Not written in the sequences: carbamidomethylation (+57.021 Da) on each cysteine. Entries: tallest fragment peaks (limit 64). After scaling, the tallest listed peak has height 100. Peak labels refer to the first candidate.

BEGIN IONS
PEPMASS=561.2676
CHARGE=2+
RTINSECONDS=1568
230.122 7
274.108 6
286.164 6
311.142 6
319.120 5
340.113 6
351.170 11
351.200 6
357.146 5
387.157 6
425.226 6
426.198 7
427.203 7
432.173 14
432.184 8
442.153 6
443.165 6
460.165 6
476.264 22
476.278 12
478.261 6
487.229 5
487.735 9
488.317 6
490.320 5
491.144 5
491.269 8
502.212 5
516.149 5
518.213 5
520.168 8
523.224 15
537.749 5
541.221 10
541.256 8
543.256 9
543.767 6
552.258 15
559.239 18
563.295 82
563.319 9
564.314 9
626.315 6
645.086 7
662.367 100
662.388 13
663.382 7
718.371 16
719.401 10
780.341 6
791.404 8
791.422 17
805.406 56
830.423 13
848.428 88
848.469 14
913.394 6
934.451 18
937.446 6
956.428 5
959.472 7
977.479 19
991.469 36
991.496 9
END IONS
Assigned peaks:
ion	m/z
y6	662.367
y8	848.428
y5	563.295
y4	476.264
y9	977.479
b6	559.239
precursor-H2O++	552.258
a5	432.173
y8-H2O	830.423
b6-H2O	541.221
y7	791.404
y9-H2O	959.472
b5-H2O	442.153
b5	460.165
b3	274.108
Hits:
1. SGEGEVSGLMR (prob. 0.99)
Modifications: none; Formula: C44H76N14O18S; Monoisotopic mass: 1120.5183 Da; Mass error: +2.1 ppm; Intensity explained: 47%; Backbone bonds with an ion: 6 of 10; Protein: Transcription intermediary factor 1-beta (TRIM28, Q13263); Position in protein: 473-483; Species: Homo sapiens; Precursor neutral mass: 1120.521 Da; Order taken from the database: S1-G2, G8-R11

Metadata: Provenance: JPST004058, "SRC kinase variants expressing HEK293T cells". The sample under study is from Homo sapiens. Recorded for this sample: strain: HEK293T; material: cell lysate; extract: TiO2 phosphopeptide enrichment. Protein cleavage by trypsin.